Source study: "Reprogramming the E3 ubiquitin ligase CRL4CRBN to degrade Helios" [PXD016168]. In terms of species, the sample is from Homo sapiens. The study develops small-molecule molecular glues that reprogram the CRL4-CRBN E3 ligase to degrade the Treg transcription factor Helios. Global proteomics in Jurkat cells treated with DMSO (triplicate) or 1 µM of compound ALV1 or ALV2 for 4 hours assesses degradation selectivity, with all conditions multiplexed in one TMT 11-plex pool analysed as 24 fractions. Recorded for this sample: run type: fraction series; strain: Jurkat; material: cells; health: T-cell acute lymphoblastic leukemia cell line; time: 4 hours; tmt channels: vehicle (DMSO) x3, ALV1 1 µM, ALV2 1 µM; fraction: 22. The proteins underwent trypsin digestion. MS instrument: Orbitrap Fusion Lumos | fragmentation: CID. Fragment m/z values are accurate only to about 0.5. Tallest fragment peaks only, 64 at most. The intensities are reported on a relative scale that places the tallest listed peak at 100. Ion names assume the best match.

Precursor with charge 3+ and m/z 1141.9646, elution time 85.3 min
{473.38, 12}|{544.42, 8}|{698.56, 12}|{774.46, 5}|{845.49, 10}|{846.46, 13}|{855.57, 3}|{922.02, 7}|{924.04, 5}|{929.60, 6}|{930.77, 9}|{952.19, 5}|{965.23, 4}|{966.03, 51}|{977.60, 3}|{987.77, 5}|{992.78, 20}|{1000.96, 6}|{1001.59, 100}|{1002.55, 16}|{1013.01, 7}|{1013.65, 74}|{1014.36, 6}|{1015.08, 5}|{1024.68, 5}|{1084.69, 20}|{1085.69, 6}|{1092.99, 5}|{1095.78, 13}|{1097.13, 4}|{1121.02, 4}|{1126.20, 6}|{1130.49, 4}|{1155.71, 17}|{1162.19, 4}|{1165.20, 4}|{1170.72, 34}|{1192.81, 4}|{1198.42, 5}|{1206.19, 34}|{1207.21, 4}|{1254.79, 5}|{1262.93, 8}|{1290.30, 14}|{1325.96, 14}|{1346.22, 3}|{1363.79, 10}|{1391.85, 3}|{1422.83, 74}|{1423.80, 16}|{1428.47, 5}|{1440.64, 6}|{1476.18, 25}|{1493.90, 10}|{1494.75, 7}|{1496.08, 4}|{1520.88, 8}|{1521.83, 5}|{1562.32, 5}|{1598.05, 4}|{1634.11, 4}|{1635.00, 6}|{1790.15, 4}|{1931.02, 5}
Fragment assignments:
473.38 y2 +PK[TMT6plex]
544.42 y3 +A
774.46 y5 +TE
845.49 y6 +A
1013.65 y8 +PA
1084.69 y9 +A
1155.71 y10 +A
1422.83 y13 +PAV
1493.90 y14 +A
1790.15 y18
1165.20 y23++
1363.79 y28++
1562.32 y31++ +LQR
698.56 b4
1024.68 b8
1095.78 b9 +A
1192.81 b10 +P
1391.85 b12 +QA
1520.88 b13 +E
1635.00 b14 +N
846.46 b15++ +G
930.77 b17++ +PA
1931.02 b18 +A
966.03 b18++
1001.59 b19++ +A
1170.72 b23++
1206.19 b24++ +A
1290.30 b26++ +PA
1476.18 b30++
1262.93 y26-H2O++
992.78 b19-H2O++
1126.20 b22-H2O++
1325.96 b27++ or y12
1423.80 y13 iso1
1494.75 y14 iso1
1521.83 b13 iso1
Proposed peptides:
1. [TMT6plex]-ALQRPSAAAPQAENGPAAAPAVAAPAATEAPK[TMT6plex] (confident, 99%)
Mods: a TMT 6/10/11-plex tag on the N-terminus and a TMT 6/10/11-plex tag on K32
Chemical formula: C144[13C]8H249N41[15N]2O46
Mass error: +1.3 ppm
Share of listed intensity explained: 82%
Bonds covered: 19 of 31
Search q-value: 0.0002
From protein: Spliceosome associated factor 3, U4/U6 recycling protein (SART3, Q15020)
Location: 919-950
Organism: Homo sapiens
Order not shown by the fragments: L2-R4, P5-A8, Q11-A12, P16-A17, P20-V22, P25-A26, T28-E29, P31-K32